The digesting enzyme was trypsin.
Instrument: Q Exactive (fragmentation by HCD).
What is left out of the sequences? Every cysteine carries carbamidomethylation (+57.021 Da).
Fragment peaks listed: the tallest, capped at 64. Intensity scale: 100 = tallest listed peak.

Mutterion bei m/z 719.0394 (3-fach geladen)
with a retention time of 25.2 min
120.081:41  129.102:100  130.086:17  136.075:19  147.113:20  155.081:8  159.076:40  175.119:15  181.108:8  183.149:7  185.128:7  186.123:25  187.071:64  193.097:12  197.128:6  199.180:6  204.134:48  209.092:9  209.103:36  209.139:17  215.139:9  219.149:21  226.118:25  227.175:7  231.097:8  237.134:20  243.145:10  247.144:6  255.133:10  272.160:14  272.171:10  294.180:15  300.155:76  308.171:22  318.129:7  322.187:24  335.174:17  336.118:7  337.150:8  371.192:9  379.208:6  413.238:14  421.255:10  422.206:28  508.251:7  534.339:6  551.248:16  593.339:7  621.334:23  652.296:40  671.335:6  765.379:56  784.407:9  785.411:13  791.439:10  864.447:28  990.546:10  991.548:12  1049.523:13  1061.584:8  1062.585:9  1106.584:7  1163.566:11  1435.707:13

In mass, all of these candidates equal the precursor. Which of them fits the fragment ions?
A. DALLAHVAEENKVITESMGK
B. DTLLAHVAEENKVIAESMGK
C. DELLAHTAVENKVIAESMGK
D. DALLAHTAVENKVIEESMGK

Best fit: A
Match counts for b and y ions: 17 for A, 5 for B, 5 for C and 9 for D.

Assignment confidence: high
Peak annotations:
147.113,y1
204.134,y2
335.174,y3
422.206,y4
551.248,y5
652.296,y6
765.379,y7
864.447,y8
1106.584,y10
1435.707,y13
187.071,b2
300.155,b3
413.238,b4
621.334,b6
791.439,b8
1049.523,b10
1163.566,b11
129.102,y1-H2O
130.086,y1-NH3
186.123,y2-H2O
159.076,a2
272.160,a3
593.339,a6
181.108,internal AH-CO
185.128,internal AL
197.128,internal IT-H2O
199.180,internal LL-CO
209.103,internal AH
209.139,internal HV-CO
215.139,internal IT
227.175,internal LL
231.097,internal TE
237.134,internal HV
243.145,internal NK
308.171,internal AHV
318.129,internal TES
322.187,internal LAH
379.208,internal AHVA
421.255,internal LAHV